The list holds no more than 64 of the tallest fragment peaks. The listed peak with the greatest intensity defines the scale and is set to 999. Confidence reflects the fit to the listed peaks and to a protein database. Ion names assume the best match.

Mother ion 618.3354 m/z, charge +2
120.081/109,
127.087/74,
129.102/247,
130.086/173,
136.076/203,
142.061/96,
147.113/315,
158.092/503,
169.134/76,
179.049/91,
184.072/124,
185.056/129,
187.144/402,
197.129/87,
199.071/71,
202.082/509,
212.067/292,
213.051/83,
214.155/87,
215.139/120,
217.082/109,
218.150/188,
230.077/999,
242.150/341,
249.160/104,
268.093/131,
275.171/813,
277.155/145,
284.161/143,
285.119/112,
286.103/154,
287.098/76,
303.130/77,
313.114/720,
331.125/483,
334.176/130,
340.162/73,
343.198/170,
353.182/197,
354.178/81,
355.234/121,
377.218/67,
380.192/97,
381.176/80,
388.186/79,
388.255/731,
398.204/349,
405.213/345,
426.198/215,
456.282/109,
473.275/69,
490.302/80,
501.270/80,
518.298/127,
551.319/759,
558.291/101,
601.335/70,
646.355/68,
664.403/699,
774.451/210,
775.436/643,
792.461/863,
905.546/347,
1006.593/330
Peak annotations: y1-H2O at 129.102 | y1-NH3 at 130.086 | imm Y at 136.076 | y1 at 147.113 | TI-CO internal at 187.144 | TI-H2O internal at 197.129 | DT-H2O internal at 199.071 | a2 at 202.082 | b2-H2O at 212.067 | IQ-CO internal at 214.155 | TI internal at 215.139 | DT internal at 217.082 | y2 at 218.150 | b2 at 230.077 | IQ internal at 242.150 | LY-CO internal at 249.160 | y3 at 275.171 | LY internal at 277.155 | a3 at 303.130 | b3-H2O at 313.114 | b3 at 331.125 | YLG internal at 334.176 | TIQ internal at 343.198 | IQL internal at 355.234 | y4 at 388.255 | QLY internal at 405.213 | b4-H2O at 426.198 | TIQL internal at 456.282 | IQLY internal at 518.298 | y5 at 551.319 | y6 at 664.403 | y7-NH3 at 775.436 | y7 at 792.461 | y8 at 905.546 | y9 at 1006.593
Likeliest peptide: [Carbamidomethyl]-GDTIQLYLGAK
Confidence in the match: 0.70
Not ruled out: none of these, probability 0.30

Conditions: The material is from Homo sapiens. Sample conditions: material: sputum. Digestion was done with trypsin. Spectrometer: Q Exactive HF.